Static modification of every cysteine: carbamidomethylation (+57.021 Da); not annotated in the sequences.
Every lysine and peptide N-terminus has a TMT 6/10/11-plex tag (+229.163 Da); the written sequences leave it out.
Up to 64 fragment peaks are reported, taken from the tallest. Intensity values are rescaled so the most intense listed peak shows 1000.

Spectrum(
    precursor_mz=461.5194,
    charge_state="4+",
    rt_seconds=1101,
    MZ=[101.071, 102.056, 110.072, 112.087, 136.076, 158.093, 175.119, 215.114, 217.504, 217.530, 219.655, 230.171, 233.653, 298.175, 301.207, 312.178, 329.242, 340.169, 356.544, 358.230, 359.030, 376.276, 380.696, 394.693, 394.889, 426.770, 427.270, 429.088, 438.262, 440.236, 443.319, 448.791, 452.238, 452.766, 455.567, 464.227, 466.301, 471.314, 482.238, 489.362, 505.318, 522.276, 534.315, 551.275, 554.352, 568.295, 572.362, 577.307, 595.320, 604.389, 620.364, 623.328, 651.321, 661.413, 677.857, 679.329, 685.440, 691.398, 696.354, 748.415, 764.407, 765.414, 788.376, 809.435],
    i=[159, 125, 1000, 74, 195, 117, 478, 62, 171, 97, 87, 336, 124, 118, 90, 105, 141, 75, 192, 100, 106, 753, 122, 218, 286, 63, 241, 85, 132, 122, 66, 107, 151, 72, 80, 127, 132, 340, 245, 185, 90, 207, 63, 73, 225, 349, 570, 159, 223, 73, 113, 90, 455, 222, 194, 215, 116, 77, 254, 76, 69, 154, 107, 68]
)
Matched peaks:
376.276 → y(1)+
489.362 → y(2)+
604.389 → y(3)+
661.413 → y(4)+
329.242 → b(1)+
466.301 → b(2)+
233.653 → b(2)++
298.175 → b(3)++
534.315 → b(5)++
356.544 → b(5)+++
394.889 → b(6)+++
677.857 → b(8)++
452.238 → b(8)+++
102.056 → E immonium
110.072 → H immonium
230.171 → tag ion
What it could be: {"VHEKDN(deam)GDIK": "very strong"}
Explained intensity: 35%
Bonds covered: 8 of 9
Measured neutral mass: 1842.048 Da
Stretches of unproven order: K4-D5

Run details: Derived from Rattus norvegicus. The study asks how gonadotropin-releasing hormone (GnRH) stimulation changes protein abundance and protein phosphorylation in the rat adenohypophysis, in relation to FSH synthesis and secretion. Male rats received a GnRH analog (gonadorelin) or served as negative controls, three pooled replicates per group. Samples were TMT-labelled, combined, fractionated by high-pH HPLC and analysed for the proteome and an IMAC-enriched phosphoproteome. Sample details: material: adenohypophysis; multiplexed conditions: negative control and GnRH (gonadorelin) treated. The digestion used trypsin. The mass spectrometer used was Q Exactive HF, with HCD as the fragmentation method.